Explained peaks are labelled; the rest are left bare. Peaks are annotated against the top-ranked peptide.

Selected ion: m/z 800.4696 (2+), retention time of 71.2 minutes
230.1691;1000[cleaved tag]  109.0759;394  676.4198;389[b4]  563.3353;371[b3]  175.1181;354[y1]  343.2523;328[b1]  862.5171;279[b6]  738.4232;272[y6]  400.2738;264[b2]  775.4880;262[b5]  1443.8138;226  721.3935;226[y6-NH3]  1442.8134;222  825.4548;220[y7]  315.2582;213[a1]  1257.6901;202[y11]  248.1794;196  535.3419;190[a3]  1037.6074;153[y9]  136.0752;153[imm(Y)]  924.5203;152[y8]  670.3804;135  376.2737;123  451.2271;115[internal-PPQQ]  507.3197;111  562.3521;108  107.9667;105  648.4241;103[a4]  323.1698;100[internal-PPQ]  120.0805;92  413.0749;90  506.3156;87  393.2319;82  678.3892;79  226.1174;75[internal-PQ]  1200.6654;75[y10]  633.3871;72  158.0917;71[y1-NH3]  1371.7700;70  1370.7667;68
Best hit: (tmt)-LGYLVSPPQQIR
Probability: 0.99
Close rivals: none
Mods: a TMT 6/10/11-plex tag on the N-terminus; Elemental formula: C71[13C]4H123N18[15N]O19; Calculated monoisotopic mass: 1598.9347 Da; Observed mass: 1598.925 Da; Residues the ladder does not order: P7-I11

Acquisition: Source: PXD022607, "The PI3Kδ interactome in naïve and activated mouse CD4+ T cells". The sample originates from Mus musculus. Recorded for this sample: material: CD4+ T cell blasts; extract: streptavidin affinity purification; mixed: p110δ-AviTag vs control pull-down, unstimulated vs TCR-stimulated. enzyme=trypsin. Recorded with HCD fragmentation (instrument: Q Exactive Plus).